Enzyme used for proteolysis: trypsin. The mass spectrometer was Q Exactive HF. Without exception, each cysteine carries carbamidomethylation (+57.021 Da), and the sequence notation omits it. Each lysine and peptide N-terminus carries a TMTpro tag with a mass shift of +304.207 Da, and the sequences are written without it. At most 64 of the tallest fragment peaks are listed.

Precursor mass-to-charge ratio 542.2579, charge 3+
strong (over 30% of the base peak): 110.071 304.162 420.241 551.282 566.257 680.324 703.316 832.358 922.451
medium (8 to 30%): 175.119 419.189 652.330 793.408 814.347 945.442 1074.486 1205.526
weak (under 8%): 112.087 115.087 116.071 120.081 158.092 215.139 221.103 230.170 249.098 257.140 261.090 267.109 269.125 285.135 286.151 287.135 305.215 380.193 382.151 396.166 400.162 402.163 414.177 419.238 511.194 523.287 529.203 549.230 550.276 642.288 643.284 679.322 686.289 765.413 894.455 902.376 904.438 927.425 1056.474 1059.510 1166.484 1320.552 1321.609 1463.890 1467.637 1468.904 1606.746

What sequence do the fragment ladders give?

The precursor sits at m/z 542.2579 with charge 3+, so the neutral mass is 1623.752 Da.

From a start of water plus a proton (19.018), the y ions read from the C-terminal end:
y1 175.119: +156.101 = R
y2 304.162: +129.043 = E
y3 419.189: +115.027 = D
y4 566.257: +147.068 = F
y5 703.316: +137.059 = H
y6 832.358: +129.042 = E
y7 945.442: +113.084 = L/I
y8 1074.486: +129.044 = E
y9 1205.526: +131.040 = M
Spacing between the final y ion and MH+: 419.23 = D with the terminal +304.21

b ladder as read from the N-terminus, with a proton (1.007) as the base:
b1 420.241: +419.234 = D with the terminal +304.21
b2 551.282: +131.041 = M
b3 680.324: +129.042 = E
b4 793.408: +113.084 = L/I
b5 922.451: +129.043 = E
b6 1059.510: +137.059 = H
b8 1321.609: +262.099 = a gap that could be D + F, or M + M
From the last b ion up to MH+ less water: 285.14 = a gap that could be E + R, or V + W

The peptide DMELEHFDER is the match, with a theoretical mass of 1623.752 Da. The ladders do not distinguish L from I.

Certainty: 99%
Labelled peaks: {"imm(H)": 110.071, "imm(R-NH3)": 112.087, "imm(F)": 120.081, "y1-NH3": 158.092, "y1": 175.119, "internal EH-H2O": 249.098, "internal HF-CO": 257.140, "internal ME": 261.090, "internal EH": 267.109, "internal HF": 285.135, "y2-H2O": 286.151, "y2-NH3": 287.135, "y2": 304.162, "cleaved tag": 305.215, "internal LEH": 380.193, "internal EHF-H2O": 396.166, "internal HFD": 400.162, "y3-NH3": 402.163, "internal EHF": 414.177, "y3": 419.189, "b1": 420.241, "a2": 523.287, "internal EHFD": 529.203, "y4-NH3": 549.230, "b2": 551.282, "y4": 566.257, "a3": 652.330, "b3": 680.324, "y5-NH3": 686.289, "y5": 703.316, "a4": 765.413, "b4": 793.408, "y6-H2O": 814.347, "y6": 832.358, "a5": 894.455, "b5-H2O": 904.438, "b5": 922.451, "y7-H2O": 927.425, "y7": 945.442, "y8-H2O": 1056.474, "b6": 1059.510, "y8": 1074.486, "y9": 1205.526, "b8": 1321.609}